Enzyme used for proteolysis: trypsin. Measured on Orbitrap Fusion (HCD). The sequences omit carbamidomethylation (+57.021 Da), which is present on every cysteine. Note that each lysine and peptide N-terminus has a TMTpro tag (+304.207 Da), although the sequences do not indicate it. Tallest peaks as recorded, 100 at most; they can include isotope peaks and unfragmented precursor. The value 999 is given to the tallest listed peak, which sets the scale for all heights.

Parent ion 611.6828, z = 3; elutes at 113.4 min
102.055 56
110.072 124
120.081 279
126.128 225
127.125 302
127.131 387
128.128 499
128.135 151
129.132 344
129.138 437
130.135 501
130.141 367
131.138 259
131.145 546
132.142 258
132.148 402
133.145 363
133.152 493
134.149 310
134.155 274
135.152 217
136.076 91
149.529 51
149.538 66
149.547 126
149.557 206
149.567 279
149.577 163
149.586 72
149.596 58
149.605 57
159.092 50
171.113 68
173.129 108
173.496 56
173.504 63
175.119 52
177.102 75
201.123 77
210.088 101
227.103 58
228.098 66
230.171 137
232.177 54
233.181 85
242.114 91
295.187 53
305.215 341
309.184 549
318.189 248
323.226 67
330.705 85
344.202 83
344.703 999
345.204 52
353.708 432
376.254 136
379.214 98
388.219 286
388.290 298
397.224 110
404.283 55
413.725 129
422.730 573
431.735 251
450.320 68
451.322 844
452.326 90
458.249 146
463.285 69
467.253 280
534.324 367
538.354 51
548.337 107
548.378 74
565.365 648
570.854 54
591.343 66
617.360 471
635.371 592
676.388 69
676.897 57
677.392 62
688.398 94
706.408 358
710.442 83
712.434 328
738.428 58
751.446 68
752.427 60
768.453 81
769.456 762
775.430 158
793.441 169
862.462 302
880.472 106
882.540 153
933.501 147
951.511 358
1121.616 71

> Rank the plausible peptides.
ASATASSALGFNK, probability 0.99

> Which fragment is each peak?
imm. F	120.08
reporter ion	126.13
reporter ion	127.13
reporter ion	127.13
reporter ion	128.13
reporter ion	128.14
reporter ion	129.13
reporter ion	129.14
reporter ion	130.14
reporter ion	130.14
reporter ion	131.14
reporter ion	131.15
reporter ion	132.14
reporter ion	132.15
reporter ion	133.15
reporter ion	133.15
reporter ion	134.15
reporter ion	134.16
reporter ion	135.15
internal-LG	171.11
whole tag	305.22
b1	376.25
y1	451.32
y1 isotope	452.33
b2	463.29
b3	534.32
y2-NH3	548.34
y2	565.37
b4-H2O	617.36
b4	635.37
b5-H2O	688.40
b5	706.41
y3	712.43
y4-H2O	751.45
y4-NH3	752.43
y4	769.46
b6-H2O	775.43
b6	793.44
b7-H2O	862.46
b7	880.47
y5	882.54
b8-H2O	933.50
b8	951.51
b10	1121.62

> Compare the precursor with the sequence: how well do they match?
The computed m/z is 611.6836; the error is therefore -1.3 ppm.

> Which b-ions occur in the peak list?
b1, b2, b3, b4, b5, b6, b7, b8 and b10.

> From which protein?
Histone-lysine N-methyltransferase NSD2 (Nsd2, Q8BVE8), residues 603 to 615.

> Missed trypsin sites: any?
Zero missed sites.